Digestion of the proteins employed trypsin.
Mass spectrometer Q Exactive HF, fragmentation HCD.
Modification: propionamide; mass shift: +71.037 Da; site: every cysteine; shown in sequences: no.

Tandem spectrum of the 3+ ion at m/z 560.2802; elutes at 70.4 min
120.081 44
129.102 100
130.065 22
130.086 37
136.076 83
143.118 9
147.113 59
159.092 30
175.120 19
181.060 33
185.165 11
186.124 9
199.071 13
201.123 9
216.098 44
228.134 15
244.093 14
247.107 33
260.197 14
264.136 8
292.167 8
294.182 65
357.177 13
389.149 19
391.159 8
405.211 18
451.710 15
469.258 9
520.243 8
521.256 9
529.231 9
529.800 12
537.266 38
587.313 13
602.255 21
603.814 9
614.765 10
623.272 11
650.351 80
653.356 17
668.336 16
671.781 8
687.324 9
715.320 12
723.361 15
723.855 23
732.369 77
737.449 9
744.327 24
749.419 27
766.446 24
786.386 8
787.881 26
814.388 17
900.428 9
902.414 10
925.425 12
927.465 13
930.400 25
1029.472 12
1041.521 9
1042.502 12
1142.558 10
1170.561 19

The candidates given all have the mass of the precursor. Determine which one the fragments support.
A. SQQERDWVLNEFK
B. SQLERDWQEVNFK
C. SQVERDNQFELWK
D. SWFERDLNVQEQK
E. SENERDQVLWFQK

Option A: SQQERDWVLNEFK. Ion types: b and y; matched: 13 for A, 4 for B, 3 for C, 1 for D and 1 for E.

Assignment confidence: very strong
Assignments: y1 = 147.113, y2 = 294.182, y4 = 537.266, y5 = 650.351, y6 = 749.419, y9^2 = 603.814, y10^2 = 668.336, y11^2 = 732.369, b2 = 216.098, b6 = 744.327, b7 = 930.400, b8 = 1029.472, b9 = 1142.558, y1-H2O = 129.102, y1-NH3 = 130.086, y3-H2O = 405.211, y4-NH3 = 520.243, y11-H2O^2 = 723.361, y11-NH3^2 = 723.855, y12-NH3^2 = 787.881, b2-NH3 = 199.071, a7 = 902.414, int(LN) = 228.134, int(NE) = 244.093, int(LNE) = 357.177, int(NEF) = 391.159, imm F = 120.081, imm W = 159.092